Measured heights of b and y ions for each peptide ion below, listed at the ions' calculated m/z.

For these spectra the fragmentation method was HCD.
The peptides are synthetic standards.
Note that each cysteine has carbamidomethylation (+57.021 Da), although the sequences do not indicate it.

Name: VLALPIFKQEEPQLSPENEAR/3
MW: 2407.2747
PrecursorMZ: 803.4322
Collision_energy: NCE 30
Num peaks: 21
175.119 46 y1
213.160 446 b2
246.156 42 y2
284.197 924 b3
358.172 54 y6^2+
397.281 110 b4
570.786 184 y10^2+
715.337 381 y6
802.369 331 y7
827.905 64 y14^2+
901.439 105 y15^2+
915.453 213 y8
957.981 42 y16^2+
1006.508 999 y17^2+
1043.512 28 y9
1063.050 54 y18^2+
1098.568 189 y19^2+
1140.564 290 y10
1268.725 81 b11
1398.650 39 y12
1526.708 53 y13

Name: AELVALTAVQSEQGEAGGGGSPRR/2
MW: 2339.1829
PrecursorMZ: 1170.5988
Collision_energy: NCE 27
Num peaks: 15
175.119 200 y1
314.171 132 b3
413.239 102 b4
484.277 163 b5
597.361 125 b6
698.408 163 b7
743.391 133 y8
769.445 93 b8
814.428 452 y9
868.514 191 b9
872.422 209 y18^2+
964.483 114 y20^2+
1070.559 999 y22^2+
1128.550 386 y12
1344.625 86 y14

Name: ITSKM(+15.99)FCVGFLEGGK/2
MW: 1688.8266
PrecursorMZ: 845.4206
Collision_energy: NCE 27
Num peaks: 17
147.113 159 y1
204.134 157 y2
215.139 416 b2
261.156 798 y3
390.198 628 y4
503.282 239 y5
650.351 189 y6
694.839 247 y12^2+
707.372 815 y7
738.355 999 y13^2+
788.879 550 y14^2+
884.400 176 b7
966.471 354 y9
983.469 198 b8
1113.540 576 y10
1260.575 437 y11
1429.685 153 b12